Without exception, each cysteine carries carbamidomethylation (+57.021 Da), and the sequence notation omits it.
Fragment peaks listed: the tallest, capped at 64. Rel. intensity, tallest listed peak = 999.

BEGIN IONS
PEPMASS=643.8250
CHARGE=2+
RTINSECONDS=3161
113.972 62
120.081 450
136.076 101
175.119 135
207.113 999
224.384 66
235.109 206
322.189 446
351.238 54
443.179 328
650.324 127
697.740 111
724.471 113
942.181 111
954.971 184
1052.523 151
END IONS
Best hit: SFSTLTNVDFR
Reliability: 90%
Other contenders: none found
Modified residues: none
Monoisotopic mass: 1285.6303 Da
Precursor mass error: +4.0 ppm
Bond coverage: 4 of 10
Source protein: Oligopeptidase F (HMPREF9195_00828, A0AA87NN43)
Ions assigned:
- Imm-F, 120.081
- y1, 175.119
- a2, 207.113
- b2, 235.109
- y2, 322.189
- y5, 650.324
- y9, 1052.523

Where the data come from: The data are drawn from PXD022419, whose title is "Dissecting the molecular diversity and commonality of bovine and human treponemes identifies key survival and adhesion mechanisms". Sample conditions: material: cell pellet. Protein cleavage by trypsin. Spectra from Q Exactive.